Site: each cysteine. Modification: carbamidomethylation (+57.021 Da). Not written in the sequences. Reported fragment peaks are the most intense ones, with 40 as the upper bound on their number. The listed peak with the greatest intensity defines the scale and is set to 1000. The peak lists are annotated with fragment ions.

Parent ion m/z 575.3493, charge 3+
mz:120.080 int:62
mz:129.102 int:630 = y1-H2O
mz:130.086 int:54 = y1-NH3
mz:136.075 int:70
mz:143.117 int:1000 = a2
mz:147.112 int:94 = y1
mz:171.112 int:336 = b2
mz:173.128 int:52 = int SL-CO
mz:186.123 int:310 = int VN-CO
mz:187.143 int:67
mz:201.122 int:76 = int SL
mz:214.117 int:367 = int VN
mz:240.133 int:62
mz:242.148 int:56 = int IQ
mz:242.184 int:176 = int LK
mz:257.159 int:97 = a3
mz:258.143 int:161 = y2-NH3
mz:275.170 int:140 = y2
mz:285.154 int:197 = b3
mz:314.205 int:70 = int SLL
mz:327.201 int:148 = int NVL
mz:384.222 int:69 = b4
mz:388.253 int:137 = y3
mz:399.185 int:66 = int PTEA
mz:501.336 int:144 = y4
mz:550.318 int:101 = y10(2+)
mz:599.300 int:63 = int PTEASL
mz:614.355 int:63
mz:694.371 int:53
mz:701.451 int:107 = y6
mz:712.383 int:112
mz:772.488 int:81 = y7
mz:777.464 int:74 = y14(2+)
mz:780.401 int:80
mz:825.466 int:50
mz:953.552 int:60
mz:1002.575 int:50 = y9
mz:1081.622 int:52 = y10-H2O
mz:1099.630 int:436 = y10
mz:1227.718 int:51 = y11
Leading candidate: AVNVLKPTEASLLIQK
Reliability: high
Not ruled out: none close
Modified residues: none
Formula: C78H138N20O23
Theoretical neutral mass: 1723.0244 Da
Mass error: +1.0 ppm
Intensity explained: 89%
Bond coverage: 12 of 15
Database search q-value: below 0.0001
Organism: Phaeodactylum tricornutum
Residues the ladder does not order: A1-V2, T8-E9, S11-L12

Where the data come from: The origin of the sample is Phaeodactylum tricornutum. Experimental condition: material: cells. Proteins were digested with trypsin. Tandem mass spectra were obtained on Q Exactive Plus.